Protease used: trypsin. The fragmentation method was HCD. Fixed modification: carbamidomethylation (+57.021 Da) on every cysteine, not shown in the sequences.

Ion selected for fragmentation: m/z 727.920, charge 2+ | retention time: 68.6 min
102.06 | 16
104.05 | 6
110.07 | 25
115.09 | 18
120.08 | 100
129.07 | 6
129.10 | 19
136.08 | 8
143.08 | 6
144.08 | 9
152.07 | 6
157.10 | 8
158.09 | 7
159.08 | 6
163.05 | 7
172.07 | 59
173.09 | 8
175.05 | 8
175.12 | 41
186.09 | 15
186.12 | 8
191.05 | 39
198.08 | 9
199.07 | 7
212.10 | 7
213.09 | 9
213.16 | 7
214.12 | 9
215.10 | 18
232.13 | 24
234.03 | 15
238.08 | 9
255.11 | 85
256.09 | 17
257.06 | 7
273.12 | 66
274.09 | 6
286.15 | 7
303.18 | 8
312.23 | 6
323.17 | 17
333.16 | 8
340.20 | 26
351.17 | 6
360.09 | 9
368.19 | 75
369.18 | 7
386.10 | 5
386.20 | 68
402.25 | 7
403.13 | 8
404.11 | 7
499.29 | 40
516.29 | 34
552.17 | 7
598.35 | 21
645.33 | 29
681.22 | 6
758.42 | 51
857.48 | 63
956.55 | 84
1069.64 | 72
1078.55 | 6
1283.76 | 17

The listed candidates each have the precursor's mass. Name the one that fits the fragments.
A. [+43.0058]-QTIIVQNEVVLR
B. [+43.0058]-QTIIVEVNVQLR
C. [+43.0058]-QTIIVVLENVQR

C.

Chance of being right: 99%
What each peak is:
175.12  y1
303.18  y2
402.25  y3
516.29  y4
645.33  y5
758.42  y6
857.48  y7
956.55  y8
1069.64  y9
1283.76  y11
172.07  b1
273.12  b2
386.20  b3
499.29  b4
598.35  b5
158.09  y1-NH3
286.15  y2-NH3
255.11  b2-H2O
256.09  b2-NH3
368.19  b3-H2O
369.18  b3-NH3
144.08  a1
186.12  int NV-CO
213.16  int IV
214.12  int NV
312.23  int IVV
102.06  immonium E